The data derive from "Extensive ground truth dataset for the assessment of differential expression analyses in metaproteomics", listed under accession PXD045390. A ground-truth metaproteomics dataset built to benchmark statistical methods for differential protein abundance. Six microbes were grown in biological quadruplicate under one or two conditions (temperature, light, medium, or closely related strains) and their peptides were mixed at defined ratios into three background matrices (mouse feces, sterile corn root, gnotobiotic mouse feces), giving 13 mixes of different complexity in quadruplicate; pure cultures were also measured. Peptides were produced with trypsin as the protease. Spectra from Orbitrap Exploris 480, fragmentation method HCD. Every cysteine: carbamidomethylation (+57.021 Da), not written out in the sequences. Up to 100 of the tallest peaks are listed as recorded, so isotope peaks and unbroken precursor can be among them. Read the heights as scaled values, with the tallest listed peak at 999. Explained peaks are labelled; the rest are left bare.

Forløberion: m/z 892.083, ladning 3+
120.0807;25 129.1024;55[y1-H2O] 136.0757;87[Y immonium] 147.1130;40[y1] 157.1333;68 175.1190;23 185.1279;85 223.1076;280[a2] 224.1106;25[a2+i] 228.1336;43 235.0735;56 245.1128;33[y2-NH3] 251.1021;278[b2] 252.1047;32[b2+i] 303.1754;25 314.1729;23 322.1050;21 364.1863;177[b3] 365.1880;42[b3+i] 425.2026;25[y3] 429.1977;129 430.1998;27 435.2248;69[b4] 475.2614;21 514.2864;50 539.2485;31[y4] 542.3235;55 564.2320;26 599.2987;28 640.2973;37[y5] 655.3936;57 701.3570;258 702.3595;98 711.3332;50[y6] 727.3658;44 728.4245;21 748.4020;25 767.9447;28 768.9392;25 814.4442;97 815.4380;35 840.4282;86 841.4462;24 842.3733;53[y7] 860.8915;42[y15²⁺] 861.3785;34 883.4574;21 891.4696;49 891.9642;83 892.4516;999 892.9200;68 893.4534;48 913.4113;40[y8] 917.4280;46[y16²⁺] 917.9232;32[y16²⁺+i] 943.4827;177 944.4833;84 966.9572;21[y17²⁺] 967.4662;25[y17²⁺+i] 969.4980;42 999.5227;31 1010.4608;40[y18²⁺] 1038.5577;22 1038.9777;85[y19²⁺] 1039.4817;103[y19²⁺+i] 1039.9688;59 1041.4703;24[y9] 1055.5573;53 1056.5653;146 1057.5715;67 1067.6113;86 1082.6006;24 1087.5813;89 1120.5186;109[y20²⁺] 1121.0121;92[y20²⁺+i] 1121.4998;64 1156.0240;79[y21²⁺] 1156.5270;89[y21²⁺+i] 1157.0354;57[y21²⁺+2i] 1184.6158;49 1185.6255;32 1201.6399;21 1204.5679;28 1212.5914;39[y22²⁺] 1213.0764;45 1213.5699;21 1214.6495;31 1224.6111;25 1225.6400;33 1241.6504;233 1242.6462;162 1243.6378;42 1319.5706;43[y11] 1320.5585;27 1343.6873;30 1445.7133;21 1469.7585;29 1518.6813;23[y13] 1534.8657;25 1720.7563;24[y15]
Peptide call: SYLAYGSVLSDAKDYQAMATNYDK, high
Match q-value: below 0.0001; Neutral mass: 2673.227 Da
Further peaks fit a co-eluting peptide: ALEDIGQLELPETAAGR (2+), giving y1 175.1190; b2 185.1279; b3 314.1729; b4 429.1977; y5 475.2614; y7 701.3570; b7 727.3658; y8 814.4442; y9 943.4827; b9 969.4980; y10 1056.5653; y12 1241.6504; y14 1469.7585